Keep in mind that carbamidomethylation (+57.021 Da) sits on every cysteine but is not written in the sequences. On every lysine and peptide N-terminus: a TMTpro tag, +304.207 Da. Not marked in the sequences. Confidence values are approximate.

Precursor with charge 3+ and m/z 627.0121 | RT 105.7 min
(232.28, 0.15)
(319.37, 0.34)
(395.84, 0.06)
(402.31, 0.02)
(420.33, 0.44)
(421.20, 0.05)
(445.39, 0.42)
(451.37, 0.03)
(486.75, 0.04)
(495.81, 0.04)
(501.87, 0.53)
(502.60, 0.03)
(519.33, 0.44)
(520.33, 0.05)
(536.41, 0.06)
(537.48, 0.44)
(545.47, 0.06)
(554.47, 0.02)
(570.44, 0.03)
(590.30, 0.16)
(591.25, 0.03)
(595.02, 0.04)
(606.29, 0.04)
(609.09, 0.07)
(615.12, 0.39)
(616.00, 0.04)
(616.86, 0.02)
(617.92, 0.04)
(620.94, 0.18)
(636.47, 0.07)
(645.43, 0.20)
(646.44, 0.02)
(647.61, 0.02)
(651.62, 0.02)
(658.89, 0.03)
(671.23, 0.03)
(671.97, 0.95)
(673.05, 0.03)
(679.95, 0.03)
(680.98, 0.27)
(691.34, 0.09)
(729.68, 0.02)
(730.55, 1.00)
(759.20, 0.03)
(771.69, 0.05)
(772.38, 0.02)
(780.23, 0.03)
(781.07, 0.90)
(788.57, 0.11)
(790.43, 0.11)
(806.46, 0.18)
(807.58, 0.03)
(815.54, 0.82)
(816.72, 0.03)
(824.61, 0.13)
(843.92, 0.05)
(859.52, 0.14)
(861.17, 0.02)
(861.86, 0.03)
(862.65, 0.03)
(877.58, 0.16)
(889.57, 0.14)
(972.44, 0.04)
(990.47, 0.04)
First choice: EWAVVLADTAVTSGR (99%)
Mods: only the fixed ones; Calculated monoisotopic mass: 1878.0172 Da; Precursor mass error: -1.4 ppm; Explained intensity: 77%; Bond coverage: 9 of 14; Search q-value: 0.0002; Stretches of unproven order: E1-V4, D8-T9, G14-R15
Annotated peaks:
730.55 → b11^2
671.97 → b10-H2O^2
781.07 → b12^2
815.54 → b13-H2O^2
537.48 → b7^2
420.33 → y4
519.33 → y5
445.39 → b5^2
319.37 → y3
680.98 → b10^2
645.43 → b9^2
806.46 → y8
590.30 → y6
877.58 → y9
232.28 → y2
859.52 → y9-H2O
889.57 → b5
824.61 → b13^2
790.43 → b4
691.34 → y7 or b3
545.47 → y11^2
421.20 → y4 13C
520.33 → y5 13C
495.81 → y10^2
990.47 → y10
591.25 → y6 13C
807.58 → y8 13C

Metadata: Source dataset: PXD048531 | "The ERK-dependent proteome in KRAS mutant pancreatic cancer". The sample was prepared from Homo sapiens. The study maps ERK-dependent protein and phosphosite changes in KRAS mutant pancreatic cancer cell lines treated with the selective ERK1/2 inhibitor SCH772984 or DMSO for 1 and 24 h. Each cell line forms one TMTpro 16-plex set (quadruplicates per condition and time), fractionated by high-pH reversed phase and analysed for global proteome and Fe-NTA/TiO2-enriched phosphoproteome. Urea lysis, reduction/alkylation, LysC/trypsin digestion, TMTpro 16-plex labelling, high-pH RP fractionation (24 proteome fractions; Fe-NTA then TiO2 phosphoenrichment), nanoLC C18 120 min on Orbitrap Fusion Lumos, SPS-MS3 for proteome, HCD MS2 for phosphoproteome. Digestion: trypsin. The mass spectrometer used was Orbitrap Fusion Lumos, with CID as the fragmentation method. Low-resolution MS/MS; allow 0.5 m/z on fragment masses.